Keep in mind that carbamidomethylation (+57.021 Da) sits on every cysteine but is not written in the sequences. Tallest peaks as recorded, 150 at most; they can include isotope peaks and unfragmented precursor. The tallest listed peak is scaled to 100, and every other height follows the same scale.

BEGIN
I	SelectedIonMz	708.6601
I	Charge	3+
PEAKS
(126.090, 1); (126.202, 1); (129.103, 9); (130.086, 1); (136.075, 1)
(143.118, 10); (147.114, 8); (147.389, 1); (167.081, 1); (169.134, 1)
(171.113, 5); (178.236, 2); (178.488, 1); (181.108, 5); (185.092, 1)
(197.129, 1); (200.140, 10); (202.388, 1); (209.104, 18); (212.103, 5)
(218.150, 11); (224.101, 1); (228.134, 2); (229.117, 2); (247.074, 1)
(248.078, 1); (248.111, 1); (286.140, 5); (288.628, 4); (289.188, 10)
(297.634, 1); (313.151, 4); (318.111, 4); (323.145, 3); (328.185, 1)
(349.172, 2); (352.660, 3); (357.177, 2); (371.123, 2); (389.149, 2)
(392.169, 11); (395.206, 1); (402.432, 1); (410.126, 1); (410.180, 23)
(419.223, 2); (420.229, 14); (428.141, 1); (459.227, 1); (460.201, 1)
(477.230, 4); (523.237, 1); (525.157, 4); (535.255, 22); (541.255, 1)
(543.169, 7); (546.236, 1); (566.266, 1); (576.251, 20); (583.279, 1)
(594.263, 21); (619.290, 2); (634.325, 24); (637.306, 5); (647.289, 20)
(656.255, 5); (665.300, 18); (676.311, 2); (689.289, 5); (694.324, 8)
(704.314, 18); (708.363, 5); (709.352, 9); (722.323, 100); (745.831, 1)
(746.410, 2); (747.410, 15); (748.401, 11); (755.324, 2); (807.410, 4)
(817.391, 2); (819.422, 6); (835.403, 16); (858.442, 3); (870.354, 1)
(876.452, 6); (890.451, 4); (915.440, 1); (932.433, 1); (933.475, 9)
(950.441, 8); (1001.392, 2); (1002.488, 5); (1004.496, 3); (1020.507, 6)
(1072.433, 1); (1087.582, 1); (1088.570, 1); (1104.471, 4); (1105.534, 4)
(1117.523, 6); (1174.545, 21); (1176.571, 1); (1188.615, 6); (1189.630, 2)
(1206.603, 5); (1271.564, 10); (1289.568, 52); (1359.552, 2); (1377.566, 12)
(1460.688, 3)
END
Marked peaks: 147.114: y1+ +K, 218.150: y2+ +A, 289.188: y3+ +A, 420.229: y4+ +M, 535.255: y5+ +D, 634.325: y6+ +V, 747.410: y7+ +I, 876.452: y8+ +E, 933.475: y9+ +G, 1020.507: y10+ +S, 1117.523: y11+ +D(-18.01), 1174.545: y12+ +G, 1289.568: y13+ +D, 209.104: b2+ +HA, 323.145: b4+ +GG, 410.180: b5+ +S, 594.263: b7+ +PS, 297.634: b7++, 665.300: b8+ +A, 722.323: b9+ +G, 835.403: b10+ +I, 950.441: b11+ +D, 1104.471: b13+ +GD(-18.01), 1377.566: b16+ +SGE, 689.289: b16++, 745.831: b17++ +I, 129.103: y1-H2O+, 130.086: y1-NH3+, 200.140: y2-H2O+, 858.442: y8-H2O+, 1002.488: y10-H2O+, 1271.564: y13-H2O+, 248.111: b3-H2O+, 392.169: b5-H2O+, 576.251: b7-H2O+, 288.628: b7-H2O++, 647.289: b8-H2O+, 704.314: b9-H2O+, 352.660: b9-H2O++, 817.391: b10-H2O+, 932.433: b11-H2O+, 1359.552: b16-H2O+, 181.108: a2+, 566.266: a7+, 637.306: a8+, 694.324: a9+, 807.410: a10+, 143.118: internal-GI-CO, 167.081: internal-SP-H2O, 171.113: internal-GI, 185.092: internal-SP, 229.117: internal-ID, 247.074: internal-DM, 286.140: internal-GID, 313.151: internal-PSAG, 318.111: internal-DMA, 328.185: internal-IVD, 357.177: internal-AGID, 371.123: internal-D(-18.01)SGE, 389.149: internal-DMAA, 459.227: internal-IVDM
Candidates, best first: {"HAGGSPSAGIDGD(-18.01)SGEIVDMAAK": 0.85, "none of these": 0.15}
Chemical formula: C87H138N26O34S; Calculated monoisotopic mass: 2122.9589 Da; Matched intensity: 83%; Protein: T-complex protein 1 subunit gamma (LOC113503333, A0A7E5WJN2); Position in protein: 467-489; Measured neutral mass: 2122.958 Da; Residues the ladder does not order: H1-A2, P6-S7

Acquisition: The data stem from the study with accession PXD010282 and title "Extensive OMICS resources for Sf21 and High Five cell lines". Species listed for the study: Spodoptera frugiperda and Trichoplusia ni. Experimental condition: strain: High Five; material: cells; extract: tryptic peptides, high pH reversed-phase prefractionated; method: MaxQuant Andromeda peak list, HCD FTMS. Digestion of the proteins employed trypsin. Processing: isotope clusters collapsed and converted to charge 1; other peaks left as measured.